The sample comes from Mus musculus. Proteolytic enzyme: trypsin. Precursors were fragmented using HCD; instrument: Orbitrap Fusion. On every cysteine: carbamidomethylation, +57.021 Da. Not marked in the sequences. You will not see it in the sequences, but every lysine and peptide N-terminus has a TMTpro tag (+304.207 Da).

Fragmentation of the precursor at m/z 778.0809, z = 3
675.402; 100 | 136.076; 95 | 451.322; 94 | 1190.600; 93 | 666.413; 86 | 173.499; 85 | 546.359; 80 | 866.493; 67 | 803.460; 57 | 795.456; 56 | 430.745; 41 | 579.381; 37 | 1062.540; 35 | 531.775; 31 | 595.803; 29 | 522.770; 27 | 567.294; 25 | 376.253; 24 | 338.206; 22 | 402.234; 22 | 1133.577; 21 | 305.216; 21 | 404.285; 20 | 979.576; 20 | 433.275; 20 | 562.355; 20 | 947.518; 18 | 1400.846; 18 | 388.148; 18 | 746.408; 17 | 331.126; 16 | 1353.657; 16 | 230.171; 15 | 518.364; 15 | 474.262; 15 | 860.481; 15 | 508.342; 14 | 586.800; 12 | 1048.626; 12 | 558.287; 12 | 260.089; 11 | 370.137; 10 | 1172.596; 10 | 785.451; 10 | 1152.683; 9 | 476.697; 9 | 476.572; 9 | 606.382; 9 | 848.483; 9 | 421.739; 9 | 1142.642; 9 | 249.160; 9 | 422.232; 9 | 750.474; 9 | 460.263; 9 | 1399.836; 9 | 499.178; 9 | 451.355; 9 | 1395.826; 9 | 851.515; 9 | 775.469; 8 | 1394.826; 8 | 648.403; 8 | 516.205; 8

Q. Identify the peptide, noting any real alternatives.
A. AGLEQGSDAGYLAESQK, 0.99

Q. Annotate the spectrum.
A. 675.402 -> b4, 136.076 -> imm Y, 451.322 -> y1, 1190.600 -> b10, 666.413 -> y3, 546.359 -> b3, 866.493 -> y5, 803.460 -> b5, 795.456 -> y4, 579.381 -> y2, 1062.540 -> b8, 376.253 -> b1, 1133.577 -> b9, 305.216 -> cleaved tag, 979.576 -> y6, 433.275 -> b2, 562.355 -> y2-NH3, 947.518 -> b7, 388.148 -> int(QGSD), 331.126 -> int(GSDA), 1353.657 -> b11, 518.364 -> a3, 860.481 -> b6, 260.089 -> int(GSD), 1172.596 -> b10-H2O, 785.451 -> b5-H2O, 848.483 -> y5-H2O, 1142.642 -> y7, 775.469 -> a5, 648.403 -> y3-H2O
Looks chimeric with: VTTVTEIGK, charge 2, m/z 778.48; its peaks: 508.342 -> y2, 606.382 -> b3, 750.474 -> y4, 851.515 -> y5, 1048.626 -> b7, 1152.683 -> y8